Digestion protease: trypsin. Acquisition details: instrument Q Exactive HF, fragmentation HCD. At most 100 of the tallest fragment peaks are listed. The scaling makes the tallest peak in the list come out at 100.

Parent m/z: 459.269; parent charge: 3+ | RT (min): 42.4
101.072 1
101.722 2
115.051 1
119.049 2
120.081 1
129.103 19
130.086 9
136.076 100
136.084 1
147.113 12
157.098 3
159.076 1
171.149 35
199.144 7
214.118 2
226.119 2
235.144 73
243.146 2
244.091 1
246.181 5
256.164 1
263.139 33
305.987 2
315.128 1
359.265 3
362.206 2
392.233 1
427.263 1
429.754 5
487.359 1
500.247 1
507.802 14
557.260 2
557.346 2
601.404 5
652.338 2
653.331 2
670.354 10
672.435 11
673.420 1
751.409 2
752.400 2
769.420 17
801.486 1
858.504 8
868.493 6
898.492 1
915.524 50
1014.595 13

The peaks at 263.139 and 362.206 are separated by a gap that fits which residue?
Between the peaks lies a gap of 99.067, matching valine (V), for which the residue mass is 99.068.

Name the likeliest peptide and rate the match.
- VYVVGGEANKLVK | 99%

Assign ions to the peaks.
y1+ at 147.113; y2+ at 246.181; y3+ at 359.265; y4+ at 487.359; y5+ at 601.404; y6+ at 672.435; y7+ at 801.486; y8+ at 858.504; y8++ at 429.754; y9+ at 915.524; y10+ at 1014.595; y10++ at 507.802; b2+ at 263.139; b3+ at 362.206; y1-H2O+ at 129.103; y1-NH3+ at 130.086; y7-H2O++ at 392.233; y9-NH3+ at 898.492; a2+ at 235.144; int(GG) at 115.051; int(VG) at 157.098; int(VV-CO) at 171.149; int(VV) at 199.144; int(VGG) at 214.118; int(NK) at 243.146; int(GGE) at 244.091; int(VVG) at 256.164; int(EAN) at 315.128; int(ANKL) at 427.263; imm Y at 136.076